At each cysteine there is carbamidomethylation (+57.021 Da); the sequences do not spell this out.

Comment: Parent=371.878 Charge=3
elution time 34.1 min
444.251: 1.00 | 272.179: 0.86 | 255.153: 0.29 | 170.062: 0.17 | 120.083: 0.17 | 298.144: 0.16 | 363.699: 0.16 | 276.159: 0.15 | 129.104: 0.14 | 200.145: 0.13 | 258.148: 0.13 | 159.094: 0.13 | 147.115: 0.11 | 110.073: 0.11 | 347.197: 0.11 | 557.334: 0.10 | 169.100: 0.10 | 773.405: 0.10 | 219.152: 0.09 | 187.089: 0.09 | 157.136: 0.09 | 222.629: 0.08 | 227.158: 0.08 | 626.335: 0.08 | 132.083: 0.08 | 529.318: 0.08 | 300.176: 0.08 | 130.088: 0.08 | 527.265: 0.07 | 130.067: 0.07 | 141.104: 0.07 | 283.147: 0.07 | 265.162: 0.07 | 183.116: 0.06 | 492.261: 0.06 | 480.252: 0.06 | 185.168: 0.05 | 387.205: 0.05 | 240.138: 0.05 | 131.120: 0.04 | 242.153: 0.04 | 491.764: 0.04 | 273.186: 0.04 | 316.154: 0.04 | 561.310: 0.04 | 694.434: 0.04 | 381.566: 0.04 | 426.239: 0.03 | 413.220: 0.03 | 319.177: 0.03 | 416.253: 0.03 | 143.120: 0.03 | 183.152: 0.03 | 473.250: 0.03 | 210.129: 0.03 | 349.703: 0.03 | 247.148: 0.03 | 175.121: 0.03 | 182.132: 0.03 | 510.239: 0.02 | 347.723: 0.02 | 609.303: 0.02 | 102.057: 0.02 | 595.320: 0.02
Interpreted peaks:
m/z 102.057: imm E
m/z 110.073: imm H
m/z 120.083: imm F
m/z 129.104: y1-18
m/z 130.088: y1-17
m/z 147.115: y1
m/z 242.153: b2
m/z 258.148: y2-18
m/z 276.159: y2
m/z 387.205: y6^2
m/z 413.220: y3
m/z 491.764: y8-18^2
m/z 492.261: y8-17^2
m/z 510.239: y4-17
m/z 527.265: y4
m/z 609.303: y5-17
m/z 626.335: y5
m/z 773.405: y6
Likeliest peptide: IQVFVNHEK
Confidence in the match: 99%
Modified residues: none
Molecular formula: C51H80N14O14
Explained intensity: 22%
Bond coverage: 7 of 8
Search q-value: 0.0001
Source protein: YfhO family protein (RAK27_02360, A0AAW9JZC3)
Position in protein: 690-698
Species: Carnobacterium maltaromaticum
Precursor neutral mass: 1112.612 Da
Residues the ladder does not order: I1-Q2

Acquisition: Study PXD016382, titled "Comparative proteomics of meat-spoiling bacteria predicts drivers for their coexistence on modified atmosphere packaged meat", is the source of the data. Sample details: material: bacterial cells; medium: meat simulation medium; time: exponential growth phase. Proteolytic enzyme: trypsin. The mass spectrometer used was Q Exactive HF-X, with HCD as the fragmentation method.